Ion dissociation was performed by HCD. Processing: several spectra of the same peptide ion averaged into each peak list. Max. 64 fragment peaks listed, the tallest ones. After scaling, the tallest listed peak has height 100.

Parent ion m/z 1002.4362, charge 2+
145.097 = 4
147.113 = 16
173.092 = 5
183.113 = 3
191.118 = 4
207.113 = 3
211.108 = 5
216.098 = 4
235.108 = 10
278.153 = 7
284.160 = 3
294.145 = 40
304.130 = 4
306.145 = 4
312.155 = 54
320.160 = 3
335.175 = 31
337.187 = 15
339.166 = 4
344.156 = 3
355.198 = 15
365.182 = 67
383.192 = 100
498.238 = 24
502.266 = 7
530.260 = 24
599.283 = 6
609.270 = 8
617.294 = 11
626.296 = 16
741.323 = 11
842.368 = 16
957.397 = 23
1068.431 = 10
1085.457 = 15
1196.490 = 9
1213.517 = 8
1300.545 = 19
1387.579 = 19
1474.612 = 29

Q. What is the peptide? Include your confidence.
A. Q(pyro)VTAFSSSQQDTDQYGMK
ID confidence: 99%

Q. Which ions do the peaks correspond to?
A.
int. TA-CO	145.097
y1	147.113
int. TA	173.092
a2	183.113
int. FS-CO	207.113
b2	211.108
int. SQ	216.098
int. FS	235.108
y2	278.153
a3	284.160
b3-H2O	294.145
int. AFS	306.145
b3	312.155
int. TAF	320.160
y3	335.175
int. SQQ	344.156
a4	355.198
b4-H2O	365.182
b4	383.192
y4	498.238
a5	502.266
b5	530.260
b6-H2O	599.283
y5-NH3	609.270
b6	617.294
y5	626.296
y6	741.323
y7	842.368
y8	957.397
y9-NH3	1068.431
y9	1085.457
y10-NH3	1196.490
y10	1213.517
y11	1300.545
y12	1387.579
y13	1474.612

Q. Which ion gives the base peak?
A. The m/z 383.192 peak is b4, meaning the first 4 residues (QVTA), charge 1+.

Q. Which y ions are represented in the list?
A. y1, y2, y3, y4, y5, y6, y7, y8, y9, y10, y11, y12 and y13.